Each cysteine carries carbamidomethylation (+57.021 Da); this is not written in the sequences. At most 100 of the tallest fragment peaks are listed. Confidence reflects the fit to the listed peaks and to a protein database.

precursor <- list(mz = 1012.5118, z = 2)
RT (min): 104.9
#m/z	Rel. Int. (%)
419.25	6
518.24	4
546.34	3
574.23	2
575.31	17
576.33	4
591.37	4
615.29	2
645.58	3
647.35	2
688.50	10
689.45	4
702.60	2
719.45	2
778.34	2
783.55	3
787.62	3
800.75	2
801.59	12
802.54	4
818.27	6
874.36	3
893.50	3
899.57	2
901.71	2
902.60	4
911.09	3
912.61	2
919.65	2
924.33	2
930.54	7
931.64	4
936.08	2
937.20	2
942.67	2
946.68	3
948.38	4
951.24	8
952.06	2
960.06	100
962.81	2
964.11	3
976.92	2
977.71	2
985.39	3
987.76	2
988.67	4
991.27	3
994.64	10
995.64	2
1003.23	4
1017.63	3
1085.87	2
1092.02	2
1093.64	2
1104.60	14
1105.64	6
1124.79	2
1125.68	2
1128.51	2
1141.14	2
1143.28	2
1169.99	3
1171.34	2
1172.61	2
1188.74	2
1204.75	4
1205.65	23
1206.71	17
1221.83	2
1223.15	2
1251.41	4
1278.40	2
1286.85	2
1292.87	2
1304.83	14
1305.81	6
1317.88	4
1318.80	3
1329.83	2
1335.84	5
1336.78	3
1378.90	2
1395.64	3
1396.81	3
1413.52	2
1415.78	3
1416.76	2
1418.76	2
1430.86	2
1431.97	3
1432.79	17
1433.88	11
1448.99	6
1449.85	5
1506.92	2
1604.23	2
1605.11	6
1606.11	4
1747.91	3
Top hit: YISNIQVTSSEILGVEDR via the M+1 peak (50%) or none of these (50%)
Assigned peaks:
mz,ion
419.25,y3
518.24,y4
575.31,y5
576.33,y5 iso1
591.37,b5
688.50,y6
689.45,y6 iso1
719.45,b6
783.55,y7-H2O
801.59,y7
802.54,y7 iso1
902.60,b8-NH3
912.61,y8-H2O
919.65,b8
930.54,y8
931.64,y8 iso1
988.67,b9-H2O
1017.63,y9
1093.64,b10
1104.60,y10
1105.64,y10 iso1
1204.75,b11-H2O
1205.65,y11
1206.71,y11 iso1
1304.83,y12
1305.81,y12 iso1
1317.88,b12-H2O
1335.84,b12
1336.78,b12 iso1
1415.78,y13-NH3
1416.76,y13-NH3 iso1
1430.86,b13-H2O
1432.79,y13
1433.88,y13 iso1
1448.99,b13
1449.85,b13 iso1
1605.11,b15
1606.11,b15 iso1

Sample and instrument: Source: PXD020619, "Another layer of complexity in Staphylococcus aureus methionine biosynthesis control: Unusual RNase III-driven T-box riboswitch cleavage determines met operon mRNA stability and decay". The material is from Staphylococcus aureus subsp. aureus str. Newman. Recorded for this sample: strain: Newman; material: cells; medium: chemically defined medium without methionine; treatment: methionine addition after methionine deprivation; dose: 10 mM methionine; time: 240 min after methionine addition; method: Orbitrap Elite, label-free. Proteins were subjected to digestion with trypsin. The data were collected using CID fragmentation. Fragments were measured at unit resolution, so match them within 0.5 m/z.